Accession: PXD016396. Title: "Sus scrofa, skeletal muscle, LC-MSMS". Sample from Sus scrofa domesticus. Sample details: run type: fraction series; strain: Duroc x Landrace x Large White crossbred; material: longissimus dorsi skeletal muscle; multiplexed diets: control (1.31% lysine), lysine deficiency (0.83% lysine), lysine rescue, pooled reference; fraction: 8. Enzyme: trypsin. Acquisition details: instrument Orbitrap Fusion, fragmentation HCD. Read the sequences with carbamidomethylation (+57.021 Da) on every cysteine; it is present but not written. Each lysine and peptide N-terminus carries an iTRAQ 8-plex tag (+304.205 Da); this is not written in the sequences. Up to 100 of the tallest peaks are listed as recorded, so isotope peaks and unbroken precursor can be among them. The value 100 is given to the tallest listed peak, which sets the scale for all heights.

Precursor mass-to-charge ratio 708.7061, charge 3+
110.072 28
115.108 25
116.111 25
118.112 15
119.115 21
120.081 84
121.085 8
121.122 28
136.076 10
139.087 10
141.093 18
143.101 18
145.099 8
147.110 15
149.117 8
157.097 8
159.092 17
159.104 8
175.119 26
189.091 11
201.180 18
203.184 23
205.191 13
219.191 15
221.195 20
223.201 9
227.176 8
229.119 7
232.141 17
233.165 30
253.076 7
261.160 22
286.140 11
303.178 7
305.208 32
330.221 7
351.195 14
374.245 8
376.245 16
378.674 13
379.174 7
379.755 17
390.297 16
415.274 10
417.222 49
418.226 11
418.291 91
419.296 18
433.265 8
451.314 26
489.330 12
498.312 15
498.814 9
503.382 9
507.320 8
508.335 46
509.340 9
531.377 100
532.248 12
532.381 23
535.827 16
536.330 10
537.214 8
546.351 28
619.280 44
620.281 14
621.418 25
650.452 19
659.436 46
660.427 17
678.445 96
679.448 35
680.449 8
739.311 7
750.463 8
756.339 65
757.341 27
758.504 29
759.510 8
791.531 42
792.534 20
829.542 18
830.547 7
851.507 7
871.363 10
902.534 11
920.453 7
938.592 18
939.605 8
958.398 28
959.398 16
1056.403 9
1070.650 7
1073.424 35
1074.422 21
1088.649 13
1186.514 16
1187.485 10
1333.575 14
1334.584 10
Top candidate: ILFIFIDSDHSDNQR (0.99)
Cleavages seen: 14 of 14
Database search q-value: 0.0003
Ion assignments: 175.119 [y1], 303.178 [y2], 417.222 [y3], 532.248 [y4], 619.280 [y5], 756.339 [y6], 378.674 [y6^2], 871.363 [y7], 958.398 [y8], 1073.424 [y9], 537.214 [y9^2], 1186.514 [y10], 1333.575 [y11], 418.291 [b1], 531.377 [b2], 678.445 [b3], 791.531 [b4], 938.592 [b5], 739.311 [y6-17], 1056.403 [y9-17], 390.297 [a1], 503.382 [a2], 650.452 [a3], 229.119 [int(ID)], 233.165 [int(LF-28)], 261.160 [int(LF)], 374.245 [int(LFI)], 110.072 [Imm-H], 115.108 [reporter ion], 116.111 [reporter ion], 118.112 [reporter ion], 119.115 [reporter ion], 121.122 [reporter ion], 379.174 [y6^2 M+1], 418.226 [y3 M+1], 419.296 [b1 M+1], 532.381 [b2 M+1], 620.281 [y5 M+1], 679.448 [b3 M+1], 680.449 [b3 M+2], 757.341 [y6 M+1], 792.534 [b4 M+1], 959.398 [y8 M+1], 1074.422 [y9 M+1], 1334.584 [y11 M+1]
Further peaks fit a co-eluting peptide: AIGIVATTGVSTEIGK/3 at m/z 709.09, with 489.330 [b2], 546.351 [b3], 659.436 [b4], 750.463 [y4], 758.504 [b5], 829.542 [b6]